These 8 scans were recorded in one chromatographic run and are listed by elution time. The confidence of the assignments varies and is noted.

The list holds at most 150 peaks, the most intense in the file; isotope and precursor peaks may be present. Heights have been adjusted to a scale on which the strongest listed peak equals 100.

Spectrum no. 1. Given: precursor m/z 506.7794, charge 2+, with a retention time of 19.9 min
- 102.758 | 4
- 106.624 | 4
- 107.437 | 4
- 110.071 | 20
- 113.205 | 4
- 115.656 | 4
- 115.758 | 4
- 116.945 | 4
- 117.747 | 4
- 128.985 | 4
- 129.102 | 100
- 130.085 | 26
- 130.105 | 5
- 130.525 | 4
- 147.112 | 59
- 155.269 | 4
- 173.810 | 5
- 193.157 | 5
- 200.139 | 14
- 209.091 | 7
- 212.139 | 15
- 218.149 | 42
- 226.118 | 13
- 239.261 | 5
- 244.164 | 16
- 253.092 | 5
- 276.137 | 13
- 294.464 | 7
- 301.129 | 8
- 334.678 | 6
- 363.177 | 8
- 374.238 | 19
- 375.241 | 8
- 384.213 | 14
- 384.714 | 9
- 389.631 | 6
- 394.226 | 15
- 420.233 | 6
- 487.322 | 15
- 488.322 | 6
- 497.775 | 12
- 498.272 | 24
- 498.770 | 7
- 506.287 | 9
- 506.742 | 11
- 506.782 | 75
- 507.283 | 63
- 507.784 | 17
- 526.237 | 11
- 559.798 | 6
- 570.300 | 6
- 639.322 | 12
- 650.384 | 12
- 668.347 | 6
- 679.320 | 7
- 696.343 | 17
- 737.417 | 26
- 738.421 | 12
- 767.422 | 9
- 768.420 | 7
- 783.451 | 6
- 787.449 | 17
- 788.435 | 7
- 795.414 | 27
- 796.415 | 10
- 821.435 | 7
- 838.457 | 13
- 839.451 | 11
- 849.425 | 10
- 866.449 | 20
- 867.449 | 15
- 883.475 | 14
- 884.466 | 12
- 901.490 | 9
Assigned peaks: 110.071 [Imm-H] | 129.102 [y1-18] | 130.085 [y1-17] | 130.105 [y1-18 13C] | 147.112 [y1] | 200.139 [y2-18] | 209.091 [b2-17] | 218.149 [y2] | 226.118 [b2] | 244.164 [y5^2] | 301.129 [int(HY)] | 363.177 [b3] | 374.238 [y4] | 375.241 [y4 13C] | 394.226 [y7^2] | 487.322 [y5] | 488.322 [y5 13C] | 497.775 [prec-18^2] | 498.272 [prec-17^2] | 498.770 [prec-17^2 13C] | 506.782 [prec^2] | 507.283 [prec^2 13C] | 507.784 [prec^2 13C2] | 526.237 [b4] | 639.322 [b5] | 650.384 [y6] | 668.347 [a6] | 679.320 [b6-17] | 696.343 [b6] | 767.422 [a7] | 768.420 [a7 13C] | 787.449 [y7] | 795.414 [b7] | 796.415 [b7 13C] | 838.457 [a8] | 849.425 [b8-17] | 866.449 [b8] | 867.449 [b8 13C] | 884.466 [y8]
Match: KN[-17.0265]HYIGVAK, 0.65

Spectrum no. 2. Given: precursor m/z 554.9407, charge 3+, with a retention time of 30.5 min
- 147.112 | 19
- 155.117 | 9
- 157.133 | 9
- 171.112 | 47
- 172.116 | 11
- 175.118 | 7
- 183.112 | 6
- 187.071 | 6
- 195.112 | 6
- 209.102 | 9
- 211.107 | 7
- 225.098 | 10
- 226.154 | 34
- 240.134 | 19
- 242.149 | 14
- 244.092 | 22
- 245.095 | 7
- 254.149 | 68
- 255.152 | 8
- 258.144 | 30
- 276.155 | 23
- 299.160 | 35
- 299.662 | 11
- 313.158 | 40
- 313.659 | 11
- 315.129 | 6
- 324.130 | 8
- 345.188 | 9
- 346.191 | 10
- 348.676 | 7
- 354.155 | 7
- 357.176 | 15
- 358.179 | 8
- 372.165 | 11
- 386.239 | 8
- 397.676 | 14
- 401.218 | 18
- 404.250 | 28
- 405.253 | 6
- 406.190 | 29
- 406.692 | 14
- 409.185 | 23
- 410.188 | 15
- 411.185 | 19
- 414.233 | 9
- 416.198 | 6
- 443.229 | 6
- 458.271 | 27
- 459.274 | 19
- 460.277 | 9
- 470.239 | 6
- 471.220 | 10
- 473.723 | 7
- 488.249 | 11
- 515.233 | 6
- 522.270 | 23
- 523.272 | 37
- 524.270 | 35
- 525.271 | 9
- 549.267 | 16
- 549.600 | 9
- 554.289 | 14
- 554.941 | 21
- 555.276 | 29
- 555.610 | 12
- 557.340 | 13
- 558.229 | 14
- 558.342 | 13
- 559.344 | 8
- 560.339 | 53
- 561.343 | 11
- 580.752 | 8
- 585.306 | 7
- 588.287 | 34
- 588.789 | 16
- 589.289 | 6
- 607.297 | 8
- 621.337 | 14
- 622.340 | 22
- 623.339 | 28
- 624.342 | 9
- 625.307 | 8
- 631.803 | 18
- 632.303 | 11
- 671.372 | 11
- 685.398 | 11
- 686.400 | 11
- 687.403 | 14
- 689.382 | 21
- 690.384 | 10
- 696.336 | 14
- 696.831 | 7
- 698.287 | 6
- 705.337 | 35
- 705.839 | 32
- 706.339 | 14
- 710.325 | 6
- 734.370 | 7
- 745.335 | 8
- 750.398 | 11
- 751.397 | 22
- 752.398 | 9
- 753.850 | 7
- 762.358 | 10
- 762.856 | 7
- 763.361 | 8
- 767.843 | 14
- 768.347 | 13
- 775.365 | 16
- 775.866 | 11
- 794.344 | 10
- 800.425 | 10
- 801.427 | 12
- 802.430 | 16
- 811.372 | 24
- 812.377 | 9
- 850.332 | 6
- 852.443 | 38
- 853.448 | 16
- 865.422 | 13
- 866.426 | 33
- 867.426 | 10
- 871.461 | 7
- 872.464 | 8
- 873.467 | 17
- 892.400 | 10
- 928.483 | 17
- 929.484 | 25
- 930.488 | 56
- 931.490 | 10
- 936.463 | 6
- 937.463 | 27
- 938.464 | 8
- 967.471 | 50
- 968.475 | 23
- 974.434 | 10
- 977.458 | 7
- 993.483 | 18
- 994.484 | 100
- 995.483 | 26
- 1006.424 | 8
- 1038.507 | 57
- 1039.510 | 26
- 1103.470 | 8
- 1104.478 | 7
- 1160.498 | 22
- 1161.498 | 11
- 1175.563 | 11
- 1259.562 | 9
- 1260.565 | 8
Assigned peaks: 147.112 [y1] | 187.071 [int(AD)] | 209.102 [int(HA)] | 225.098 [int(SH)] | 226.154 [a2] | 254.149 [b2] | 255.152 [b2 13C] | 258.144 [y2-18] | 276.155 [y2] | 313.158 [b5^2] | 313.659 [b5^2 13C] | 324.130 [int(HAD)] | 348.676 [b6^2] | 354.155 [int(FSH-18)] | 372.165 [int(FSH)] | 386.239 [y3-18] | 397.676 [b7-17^2] | 401.218 [b3] | 404.250 [y3] | 405.253 [y3 13C] | 406.190 [b7^2] | 406.692 [b7^2 13C] | 414.233 [int(EGVK)] | 470.239 [b4-18] | 471.220 [b4-17] | 488.249 [b4] | 549.267 [prec-17^3] | 549.600 [prec-17^3 13C] | 554.941 [prec^3] | 555.276 [prec^3 13C] | 555.610 [prec^3 13C2] | 560.339 [y5] | 561.343 [y5 13C] | 580.752 [b10^2] | 588.287 [y10^2] | 588.789 [y10^2 13C] | 589.289 [y10^2 13C2] | 607.297 [b5-18] | 625.307 [b5] | 631.803 [y11^2] | 632.303 [y11^2 13C] | 671.372 [y6-18] | 689.382 [y6] | 690.384 [y6 13C] | 705.337 [y12^2] | 705.839 [y12^2 13C] | 706.339 [y12^2 13C2] | 753.850 [y13-17^2] | 762.358 [y13^2] | 762.856 [y13^2 13C] | 763.361 [y13^2 13C2] | 794.344 [b7-17] | 811.372 [b7] | 812.377 [b7 13C] | 852.443 [y7] | 853.448 [y7 13C] | 967.471 [y8] | 968.475 [y8 13C] | 974.434 [b8] | 1038.507 [y9] | 1039.510 [y9 13C] | 1103.470 [b9] | 1104.478 [b9 13C] | 1160.498 [b10] | 1161.498 [b10 13C] | 1175.563 [y10] | 1259.562 [b11] | 1260.565 [b11 13C]
Match: [+26.0157]-INFSHADYEGVKEK, 0.70

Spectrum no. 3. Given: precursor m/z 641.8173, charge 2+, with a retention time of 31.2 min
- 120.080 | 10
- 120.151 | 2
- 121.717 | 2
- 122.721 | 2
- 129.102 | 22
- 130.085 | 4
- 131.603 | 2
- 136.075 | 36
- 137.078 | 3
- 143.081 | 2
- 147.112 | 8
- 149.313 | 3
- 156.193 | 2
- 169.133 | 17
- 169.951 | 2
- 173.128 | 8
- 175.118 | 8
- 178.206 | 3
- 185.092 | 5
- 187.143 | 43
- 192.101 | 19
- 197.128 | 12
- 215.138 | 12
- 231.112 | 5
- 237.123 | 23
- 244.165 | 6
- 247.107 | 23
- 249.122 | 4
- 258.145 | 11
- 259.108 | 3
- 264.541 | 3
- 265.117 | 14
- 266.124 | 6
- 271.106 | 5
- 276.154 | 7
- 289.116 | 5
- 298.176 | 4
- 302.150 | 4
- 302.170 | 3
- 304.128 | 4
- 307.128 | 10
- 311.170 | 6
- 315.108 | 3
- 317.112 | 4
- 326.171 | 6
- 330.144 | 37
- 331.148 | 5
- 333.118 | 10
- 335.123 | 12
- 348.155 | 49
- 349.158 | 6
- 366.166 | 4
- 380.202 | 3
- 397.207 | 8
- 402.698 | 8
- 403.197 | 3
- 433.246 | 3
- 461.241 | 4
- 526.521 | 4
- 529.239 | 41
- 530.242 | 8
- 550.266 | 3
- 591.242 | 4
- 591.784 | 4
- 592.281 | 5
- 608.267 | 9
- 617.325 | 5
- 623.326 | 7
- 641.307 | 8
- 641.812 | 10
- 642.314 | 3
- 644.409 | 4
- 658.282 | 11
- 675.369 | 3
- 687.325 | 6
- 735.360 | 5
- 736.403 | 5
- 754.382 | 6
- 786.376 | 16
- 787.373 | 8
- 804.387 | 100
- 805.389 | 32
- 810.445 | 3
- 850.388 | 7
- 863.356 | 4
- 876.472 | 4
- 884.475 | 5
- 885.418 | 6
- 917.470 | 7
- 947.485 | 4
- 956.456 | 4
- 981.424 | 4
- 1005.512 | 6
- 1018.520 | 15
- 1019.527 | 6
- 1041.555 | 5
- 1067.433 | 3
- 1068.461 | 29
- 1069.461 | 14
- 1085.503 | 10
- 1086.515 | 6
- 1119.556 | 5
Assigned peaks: 129.102 [y1-18] | 130.085 [y1-17] | 136.075 [Imm-Y] | 137.078 [Imm-Y 13C] | 147.112 [y1] | 237.123 [a2] | 247.107 [b2-18] | 258.145 [y2-18] | 265.117 [b2] | 266.124 [b2 13C] | 276.154 [y2] | 311.170 [int(PVN)] | 348.155 [b3-18] | 349.158 [b3-18 13C] | 366.166 [b3] | 402.698 [y6^2] | 403.197 [y6^2 13C] | 461.241 [b4-18] | 529.239 [int(PVNW[+31.9898])] | 530.242 [int(PVNW[+31.9898]) 13C] | 591.242 [y4-17] | 608.267 [y4] | 658.282 [int(PVNW[+31.9898]E)] | 675.369 [b6] | 786.376 [y6-18] | 787.373 [y6-18 13C] | 804.387 [y6] | 805.389 [y6 13C] | 917.470 [y7] | 1018.520 [y8] | 1019.527 [y8 13C] | 1119.556 [y9]
Match: YTTIPVNW[+31.9898]EK, 0.90
Explained intensity: 51%
From protein: Polysaccharide export protein (Fjoh_0353, A5FN31)

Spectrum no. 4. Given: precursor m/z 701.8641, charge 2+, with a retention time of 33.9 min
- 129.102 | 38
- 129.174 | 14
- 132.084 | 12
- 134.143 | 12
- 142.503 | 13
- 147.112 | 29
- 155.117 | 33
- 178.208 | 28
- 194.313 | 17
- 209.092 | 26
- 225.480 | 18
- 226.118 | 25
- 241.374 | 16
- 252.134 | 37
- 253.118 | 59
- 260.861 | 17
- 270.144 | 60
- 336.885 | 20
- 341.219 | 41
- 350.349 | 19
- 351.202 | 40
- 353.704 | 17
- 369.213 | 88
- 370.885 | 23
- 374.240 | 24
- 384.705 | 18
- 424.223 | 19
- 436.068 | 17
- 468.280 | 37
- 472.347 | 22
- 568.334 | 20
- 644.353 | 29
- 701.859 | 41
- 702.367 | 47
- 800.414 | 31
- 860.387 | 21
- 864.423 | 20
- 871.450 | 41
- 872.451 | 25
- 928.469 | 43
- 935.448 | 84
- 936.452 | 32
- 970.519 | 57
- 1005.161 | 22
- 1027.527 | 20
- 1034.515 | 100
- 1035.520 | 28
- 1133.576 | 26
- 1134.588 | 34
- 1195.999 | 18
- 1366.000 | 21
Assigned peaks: 129.102 [y1-18] | 147.112 [y1] | 252.134 [b2-18] | 253.118 [b2-17] | 270.144 [b2] | 341.219 [a3] | 351.202 [b3-18] | 369.213 [b3] | 374.240 [y3] | 468.280 [b4] | 701.859 [prec^2] | 702.367 [prec^2 13C] | 800.414 [y7-64] | 871.450 [y8-64] | 872.451 [y8-64 13C] | 935.448 [y8] | 936.452 [y8 13C] | 970.519 [y9-64] | 1034.515 [y9] | 1035.520 [y9 13C] | 1133.576 [y10] | 1134.588 [y10 13C]
Match: [+26.0157]-DKVVALM[+15.9949]DDLNK, 0.80

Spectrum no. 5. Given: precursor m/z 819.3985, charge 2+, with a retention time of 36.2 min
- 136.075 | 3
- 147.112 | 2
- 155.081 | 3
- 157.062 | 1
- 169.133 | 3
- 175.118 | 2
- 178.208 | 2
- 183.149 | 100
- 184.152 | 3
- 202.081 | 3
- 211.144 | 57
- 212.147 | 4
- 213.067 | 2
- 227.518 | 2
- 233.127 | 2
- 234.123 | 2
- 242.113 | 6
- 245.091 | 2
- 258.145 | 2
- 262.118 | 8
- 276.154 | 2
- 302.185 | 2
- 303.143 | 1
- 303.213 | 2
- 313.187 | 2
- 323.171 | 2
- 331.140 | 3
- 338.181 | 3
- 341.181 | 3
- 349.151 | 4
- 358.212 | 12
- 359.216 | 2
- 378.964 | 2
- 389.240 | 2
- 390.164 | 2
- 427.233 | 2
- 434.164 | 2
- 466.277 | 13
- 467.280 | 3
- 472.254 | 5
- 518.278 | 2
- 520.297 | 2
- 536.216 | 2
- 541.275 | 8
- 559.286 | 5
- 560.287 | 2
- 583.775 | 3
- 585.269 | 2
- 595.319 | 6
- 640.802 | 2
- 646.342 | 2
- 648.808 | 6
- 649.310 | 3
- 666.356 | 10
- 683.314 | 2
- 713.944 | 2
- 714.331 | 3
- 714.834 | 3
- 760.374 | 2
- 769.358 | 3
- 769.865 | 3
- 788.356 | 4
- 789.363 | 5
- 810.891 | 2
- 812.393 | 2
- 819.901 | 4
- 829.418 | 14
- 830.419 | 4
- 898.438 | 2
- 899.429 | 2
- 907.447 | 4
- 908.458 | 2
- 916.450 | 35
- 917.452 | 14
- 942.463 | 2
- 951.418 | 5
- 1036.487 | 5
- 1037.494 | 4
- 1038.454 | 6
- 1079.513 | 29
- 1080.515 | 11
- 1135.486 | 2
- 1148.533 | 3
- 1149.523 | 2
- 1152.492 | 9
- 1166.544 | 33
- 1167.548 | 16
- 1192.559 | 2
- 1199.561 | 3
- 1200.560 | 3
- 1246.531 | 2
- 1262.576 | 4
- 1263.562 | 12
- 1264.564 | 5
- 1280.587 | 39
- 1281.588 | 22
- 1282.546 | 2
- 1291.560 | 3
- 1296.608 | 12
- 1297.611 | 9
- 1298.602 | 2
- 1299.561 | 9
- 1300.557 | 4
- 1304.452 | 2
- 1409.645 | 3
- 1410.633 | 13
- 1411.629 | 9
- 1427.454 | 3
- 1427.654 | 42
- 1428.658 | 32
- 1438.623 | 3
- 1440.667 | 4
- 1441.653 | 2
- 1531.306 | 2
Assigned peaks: 136.075 [Imm-Y] | 147.112 [y1] | 183.149 [a2] | 184.152 [a2 13C] | 202.081 [int(NS)] | 211.144 [b2] | 212.147 [b2 13C] | 234.123 [int(FN-28)] | 262.118 [int(FN)] | 303.213 [y2] | 331.140 [int(FNS-18)] | 349.151 [int(FNS)] | 358.212 [b3] | 359.216 [b3 13C] | 466.277 [y3] | 467.280 [y3 13C] | 472.254 [b4] | 541.275 [b5-18] | 559.286 [b5] | 560.287 [b5 13C] | 583.775 [y9^2] | 595.319 [y4] | 640.802 [y10^2] | 666.356 [y5] | 714.331 [y11^2] | 714.834 [y11^2 13C] | 810.891 [prec-17^2] | 812.393 [y6-17] | 829.418 [y6] | 830.419 [y6 13C] | 898.438 [y7-18] | 899.429 [y7-17] | 916.450 [y7] | 917.452 [y7 13C] | 1079.513 [y8] | 1080.515 [y8 13C] | 1148.533 [y9-18] | 1166.544 [y9] | 1167.548 [y9 13C] | 1262.576 [y10-18] | 1263.562 [y10-17] | 1264.564 [y10-17 13C] | 1280.587 [y10] | 1281.588 [y10 13C] | 1409.645 [y11-18] | 1410.633 [y11-17] | 1411.629 [y11-17 13C] | 1427.654 [y11] | 1428.658 [y11 13C]
Match: [+26.0157]-ALFNSYSYAEYRK, 0.85
Explained intensity: 75%
From protein: Thioredoxin family protein (Fjoh_0571, A5FMG8)

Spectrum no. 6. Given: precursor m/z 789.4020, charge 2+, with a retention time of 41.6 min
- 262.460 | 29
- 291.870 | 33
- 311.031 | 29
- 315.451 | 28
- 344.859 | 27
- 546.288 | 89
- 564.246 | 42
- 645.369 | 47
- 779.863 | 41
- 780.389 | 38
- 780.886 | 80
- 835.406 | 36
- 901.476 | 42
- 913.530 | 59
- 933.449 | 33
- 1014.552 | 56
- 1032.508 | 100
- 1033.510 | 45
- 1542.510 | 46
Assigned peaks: 546.288 [y5] | 564.246 [b4] | 645.369 [y6] | 780.389 [prec-18^2] | 780.886 [prec-17^2] | 901.476 [y8] | 933.449 [b7] | 1014.552 [y9] | 1032.508 [b8] | 1033.510 [b8 13C]
Match: [+26.0157]-LNYM[+15.9949]IQQVGDINK, 0.40

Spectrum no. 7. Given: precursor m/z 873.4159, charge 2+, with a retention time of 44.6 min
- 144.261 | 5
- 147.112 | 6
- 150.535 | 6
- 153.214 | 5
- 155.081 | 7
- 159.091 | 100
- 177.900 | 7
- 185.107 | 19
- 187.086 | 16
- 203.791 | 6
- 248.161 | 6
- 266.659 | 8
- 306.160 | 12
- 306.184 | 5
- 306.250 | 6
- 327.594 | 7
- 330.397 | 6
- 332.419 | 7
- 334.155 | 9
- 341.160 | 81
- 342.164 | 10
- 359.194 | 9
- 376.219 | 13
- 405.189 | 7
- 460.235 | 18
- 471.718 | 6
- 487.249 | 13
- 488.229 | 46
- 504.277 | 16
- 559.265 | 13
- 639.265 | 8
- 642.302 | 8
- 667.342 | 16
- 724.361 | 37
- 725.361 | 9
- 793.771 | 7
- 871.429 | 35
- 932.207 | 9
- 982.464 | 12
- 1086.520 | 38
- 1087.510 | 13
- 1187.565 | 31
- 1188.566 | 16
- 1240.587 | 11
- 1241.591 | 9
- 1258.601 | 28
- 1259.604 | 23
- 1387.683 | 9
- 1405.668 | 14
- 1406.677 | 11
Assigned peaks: 147.112 [y1] | 155.081 [b2] | 159.091 [Imm-W] | 248.161 [y2] | 306.160 [int(WF-28)] | 334.155 [int(WF)] | 341.160 [b3] | 342.164 [b3 13C] | 359.194 [y3-17] | 376.219 [y3] | 405.189 [int(AWF)] | 460.235 [a4] | 487.249 [y4-17] | 488.229 [b4] | 504.277 [y4] | 559.265 [b5] | 642.302 [b6-18] | 667.342 [y5] | 724.361 [y6] | 725.361 [y6 13C] | 871.429 [y7] | 982.464 [y8-17] | 1086.520 [y9] | 1187.565 [y10] | 1188.566 [y10 13C] | 1240.587 [y11-18] | 1241.591 [y11-18 13C] | 1258.601 [y11] | 1259.604 [y11 13C] | 1405.668 [y12] | 1406.677 [y12 13C]
Match: [+26.0157]-GAWFATSQFGYQQTK, 0.90
Explained intensity: 81%
From protein: Uncharacterized protein (Fjoh_3442, A5FEB7)

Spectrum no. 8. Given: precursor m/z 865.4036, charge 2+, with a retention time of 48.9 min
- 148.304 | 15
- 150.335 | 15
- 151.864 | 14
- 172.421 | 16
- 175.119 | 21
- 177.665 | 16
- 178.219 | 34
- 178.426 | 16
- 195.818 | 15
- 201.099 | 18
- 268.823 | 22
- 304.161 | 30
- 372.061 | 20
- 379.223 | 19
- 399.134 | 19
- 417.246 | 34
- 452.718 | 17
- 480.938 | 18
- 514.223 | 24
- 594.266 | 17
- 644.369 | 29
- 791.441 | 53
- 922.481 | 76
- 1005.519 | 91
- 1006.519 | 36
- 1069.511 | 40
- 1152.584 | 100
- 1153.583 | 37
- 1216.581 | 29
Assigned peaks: 175.119 [y1] | 304.161 [y2] | 417.246 [y3] | 514.223 [b5] | 644.369 [y5] | 791.441 [y6] | 922.481 [y7] | 1005.519 [y8-64] | 1006.519 [y8-64 13C] | 1069.511 [y8] | 1152.584 [y9-64] | 1153.583 [y9-64 13C] | 1216.581 [y9]
Match: VN[+0.9840]GNQFM[+15.9949]MFNIIER, 0.85
Explained intensity: 67%
From protein: 4Fe-4S ferredoxin, iron-sulfur binding domain protein (Fjoh_2539, A5FGW2)

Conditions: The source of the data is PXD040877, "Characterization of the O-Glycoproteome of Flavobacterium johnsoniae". Organism: Flavobacterium johnsoniae UW101. Experimental condition: strain: UW101; extract: SDS-PAGE gel bands, trypsin digest. The proteins underwent trypsin digestion. Which instrument? Orbitrap Fusion Lumos.